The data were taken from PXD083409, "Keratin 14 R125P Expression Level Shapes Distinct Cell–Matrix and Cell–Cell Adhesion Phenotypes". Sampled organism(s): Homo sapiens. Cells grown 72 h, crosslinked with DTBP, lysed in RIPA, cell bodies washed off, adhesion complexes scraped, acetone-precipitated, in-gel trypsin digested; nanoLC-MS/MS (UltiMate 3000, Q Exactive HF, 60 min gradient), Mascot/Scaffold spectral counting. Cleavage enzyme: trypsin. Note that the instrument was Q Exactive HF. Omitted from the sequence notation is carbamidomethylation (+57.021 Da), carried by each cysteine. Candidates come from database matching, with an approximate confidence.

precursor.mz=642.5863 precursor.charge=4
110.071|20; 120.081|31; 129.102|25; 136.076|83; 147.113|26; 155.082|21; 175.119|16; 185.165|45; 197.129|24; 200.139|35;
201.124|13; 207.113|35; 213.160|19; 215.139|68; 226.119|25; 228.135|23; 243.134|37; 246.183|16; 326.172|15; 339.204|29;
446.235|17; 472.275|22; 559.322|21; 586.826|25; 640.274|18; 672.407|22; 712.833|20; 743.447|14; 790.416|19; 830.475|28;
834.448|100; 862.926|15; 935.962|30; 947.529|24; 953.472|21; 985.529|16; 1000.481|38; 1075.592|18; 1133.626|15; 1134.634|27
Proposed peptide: ELLVIEFSSRPGQHELMEPEVK (probable, 90%)
PTMs: none; Share of listed intensity explained: 29%; Backbone bonds with an ion: 6 of 21; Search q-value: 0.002; Stretches of unproven order: E1-L2, L3-I5, F7-E18, P19-E20
What each peak is: [(147.113, "y1+"), (246.183, "y2+"), (472.275, "y4+"), (935.962, "y16++"), (1000.481, "y17++"), (243.134, "b2+"), (129.102, "y1-H2O+"), (215.139, "a2+"), (326.172, "internal-PEV"), (110.071, "immonium H"), (120.081, "immonium F")]